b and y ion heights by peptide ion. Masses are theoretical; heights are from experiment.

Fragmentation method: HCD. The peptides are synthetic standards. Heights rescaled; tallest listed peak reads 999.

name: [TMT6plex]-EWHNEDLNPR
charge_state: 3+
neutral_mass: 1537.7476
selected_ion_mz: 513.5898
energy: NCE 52
# Peak m/z	Relative	assignment
175.119	350	y1
250.153	20	y4²⁺
272.172	350	y2
341.679	70	b3²⁺
359.213	999	b1
386.215	70	y3
398.701	60	b4²⁺
463.222	10	b5²⁺
499.299	250	y4
545.292	140	b2
614.326	50	y5
682.351	30	b3
743.368	20	y6
857.411	20	y7
END

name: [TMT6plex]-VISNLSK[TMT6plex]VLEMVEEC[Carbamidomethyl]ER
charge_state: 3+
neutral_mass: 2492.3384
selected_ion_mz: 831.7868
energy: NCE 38
# Peak m/z	Relative	assignment
175.119	659	y1
304.162	100	y2
329.239	999	b1
442.323	400	b2
464.192	350	y3
529.355	210	b3
593.235	330	y4
600.889	450	b7²⁺
643.398	390	b4
650.424	310	b8²⁺
706.966	210	b9²⁺
722.277	140	y5
756.482	220	b5
771.487	539	b10²⁺
821.346	120	y6
825.923	40	y11²⁺
837.007	210	b11²⁺
843.514	150	b6
869.439	70	y12²⁺
886.541	90	b12²⁺
925.981	50	y13²⁺
951.063	80	b13²⁺
952.386	320	y7
983.003	20	y14²⁺
1026.519	120	y15²⁺
1081.429	230	y8
1083.061	90	y16²⁺
1160.121	70	b16²⁺
1194.513	320	y9
1293.581	190	y10
1650.839	10	y11
1737.871	30	y12
END

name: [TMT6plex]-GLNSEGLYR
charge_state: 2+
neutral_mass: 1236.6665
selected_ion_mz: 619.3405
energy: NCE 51
# Peak m/z	Relative	assignment
175.119	999	y1
287.192	749	b1
338.182	150	y2
400.276	509	b2
451.266	30	y3
508.288	230	y4
514.319	689	b3
601.351	420	b4
637.330	30	y5
724.362	40	y6
730.393	370	b5
787.415	250	b6
END

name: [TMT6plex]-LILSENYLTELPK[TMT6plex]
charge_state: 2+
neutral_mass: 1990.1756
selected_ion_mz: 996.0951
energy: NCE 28
# Peak m/z	Relative	assignment
343.254	190	b1
376.276	50	y1
456.338	240	b2
473.328	999	y2
569.422	210	b3
586.413	240	y3
656.454	70	b4
715.455	80	y4
785.497	90	b5
816.503	140	y5
899.540	90	b6
929.587	90	y6
1062.603	110	b7
1092.650	50	y7
1175.687	100	b8
1206.693	60	y8
1276.735	60	b9
1335.736	30	y9
1405.778	110	b10
1422.768	80	y10
1518.862	200	b11
1535.852	60	y11
1648.936	30	y12
END

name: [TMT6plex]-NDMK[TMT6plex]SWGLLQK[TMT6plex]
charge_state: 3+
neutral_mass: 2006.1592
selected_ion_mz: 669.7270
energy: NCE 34
# Peak m/z	Relative	assignment
309.213	30	y3²⁺
344.213	400	b1
376.276	859	y1
459.240	919	b2
474.273	310	b4²⁺
487.305	80	y6²⁺
504.334	599	y2
517.789	400	b5²⁺
590.281	80	b3
610.829	609	b6²⁺
617.418	709	y3
639.339	679	b7²⁺
695.881	889	b8²⁺
709.450	160	y8²⁺
730.502	240	y4
752.423	559	b9²⁺
774.970	999	y9²⁺
787.524	619	y5
816.453	350	b10²⁺
832.484	190	y10²⁺
973.603	170	y6
1060.635	110	y7
END

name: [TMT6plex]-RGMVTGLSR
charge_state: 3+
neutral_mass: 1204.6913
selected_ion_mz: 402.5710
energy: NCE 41
# Peak m/z	Relative	assignment
175.119	999	y1
193.639	230	b1²⁺
222.150	210	b2²⁺
262.151	210	y2
287.670	100	b3²⁺
337.204	50	b4²⁺
375.235	100	y3
386.271	30	b1
387.728	150	b5²⁺
416.239	350	b6²⁺
432.257	539	y4
443.293	40	b2
472.781	40	b7²⁺
533.304	490	y5
574.333	90	b3
632.373	130	y6
763.413	50	y7
774.449	40	b5
820.435	150	y8
831.471	160	b6
END

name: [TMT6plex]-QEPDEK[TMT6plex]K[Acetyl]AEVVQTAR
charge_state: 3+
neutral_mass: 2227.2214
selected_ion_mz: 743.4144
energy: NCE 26
# Peak m/z	Relative	assignment
175.119	260	y1
246.156	30	y2
347.204	40	y3
358.229	200	b1
475.262	40	y4
487.271	430	b2
574.331	50	y5
593.329	130	b6²⁺
673.399	100	y6
678.382	140	b7²⁺
699.351	569	b4
700.925	190	y10²⁺
713.901	130	b8²⁺
765.446	999	y11²⁺
778.422	280	b9²⁺
802.442	70	y7
827.956	140	b10²⁺
871.486	340	y13²⁺
873.479	90	y8
877.490	110	b11²⁺
936.007	100	y14²⁺
941.520	80	b12²⁺
992.044	50	b13²⁺
1027.562	90	b14²⁺
END

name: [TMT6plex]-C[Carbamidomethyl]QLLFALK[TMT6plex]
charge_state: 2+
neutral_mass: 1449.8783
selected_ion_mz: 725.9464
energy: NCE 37
# Peak m/z	Relative	assignment
376.276	989	y1
390.201	719	b1
489.360	579	y2
518.259	889	b2
560.397	669	y3
631.344	999	b3
707.465	779	y4
744.428	859	b4
820.549	460	y5
891.496	509	b5
933.633	210	y6
962.533	450	b6
1061.692	130	y7
1075.617	180	b7
END

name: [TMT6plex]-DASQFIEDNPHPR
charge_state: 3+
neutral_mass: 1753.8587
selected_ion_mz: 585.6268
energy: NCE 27
# Peak m/z	Relative	assignment
175.119	50	y1
205.119	60	y3²⁺
253.645	270	y4²⁺
272.172	569	y2
310.667	130	y5²⁺
345.197	10	b1
368.180	90	y6²⁺
409.231	100	y3
416.234	50	b2
432.702	140	y7²⁺
489.244	160	y8²⁺
503.266	130	b3
506.283	529	y4
562.778	70	y9²⁺
620.326	280	y5
631.325	999	b4
735.353	350	y6
742.354	170	b11²⁺
778.393	889	b5
864.396	639	y7
891.477	140	b6
977.480	170	y8
1020.520	40	b7
1124.548	50	y9
1135.547	70	b8
1249.590	70	b9
END

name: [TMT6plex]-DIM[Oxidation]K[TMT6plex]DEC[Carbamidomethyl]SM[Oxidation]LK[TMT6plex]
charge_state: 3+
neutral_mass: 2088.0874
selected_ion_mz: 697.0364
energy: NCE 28
# Peak m/z	Relative	assignment
345.197	330	b1
376.276	300	y1
458.281	110	b2
481.791	70	b4²⁺
489.360	170	y2
539.304	999	b5²⁺
603.826	350	b6²⁺
605.317	50	b3
636.395	50	y3
683.841	230	b7²⁺
723.427	100	y4
727.357	100	b8²⁺
742.896	90	y8²⁺
800.875	70	b9²⁺
816.414	50	y9²⁺
857.417	70	b10²⁺
872.956	90	y10²⁺
883.458	80	y5
1012.500	140	y6
END

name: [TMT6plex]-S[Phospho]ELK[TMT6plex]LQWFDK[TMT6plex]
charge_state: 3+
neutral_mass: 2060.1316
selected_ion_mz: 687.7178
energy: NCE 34
# Peak m/z	Relative	assignment
376.276	999	y1
397.169	110	b1
491.303	260	y2
498.780	320	b4²⁺
526.211	40	b2
555.322	180	b5²⁺
619.352	400	b6²⁺
638.371	779	y3
711.929	150	y7²⁺
768.471	180	y8²⁺
785.925	60	b8²⁺
824.450	340	y4
832.992	120	y9²⁺
843.439	200	b9²⁺
952.509	160	y5
996.553	50	b4
1065.593	110	y6
END

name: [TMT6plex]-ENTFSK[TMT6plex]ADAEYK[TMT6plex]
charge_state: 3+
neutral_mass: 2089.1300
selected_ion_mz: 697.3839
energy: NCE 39
# Peak m/z	Relative	assignment
359.213	430	b1
376.276	480	y1
473.256	250	b2
539.339	529	y2
574.303	260	b3
583.335	190	b6²⁺
618.853	110	b7²⁺
641.874	100	y7²⁺
668.382	220	y3
676.367	999	b8²⁺
685.390	150	y8²⁺
711.885	130	b9²⁺
721.372	190	b4
739.419	819	y4
758.924	100	y9²⁺
776.406	260	b10²⁺
808.404	150	b5
809.448	90	y10²⁺
854.446	180	y5
857.938	80	b11²⁺
866.470	160	y11²⁺
925.483	220	y6
END

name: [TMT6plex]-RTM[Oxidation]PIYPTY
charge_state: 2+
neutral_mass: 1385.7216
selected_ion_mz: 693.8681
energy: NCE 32
# Peak m/z	Relative	assignment
182.081	84	y1
283.129	337	y2
366.207	36	b4²⁺
380.182	999	y3
386.271	60	b1
422.749	349	b5²⁺
487.319	24	b2
504.281	554	b6²⁺
543.245	229	y4
552.807	144	b7²⁺
603.331	193	b8²⁺
634.354	72	b3
753.382	24	y6
844.491	205	b5
1007.555	602	b6
1205.655	24	b8
END

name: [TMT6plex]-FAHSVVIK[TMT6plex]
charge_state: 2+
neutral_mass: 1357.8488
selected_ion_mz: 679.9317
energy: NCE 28
# Peak m/z	Relative	assignment
376.276	999	y1
377.239	789	b1
386.221	30	b5²⁺
435.755	70	b6²⁺
448.276	929	b2
456.297	70	y6²⁺
489.360	609	y2
491.816	70	y7²⁺
585.335	669	b3
588.428	609	y3
672.367	400	b4
687.497	410	y4
771.435	340	b5
774.529	689	y5
870.503	370	b6
911.588	480	y6
982.625	320	y7
983.588	360	b7
END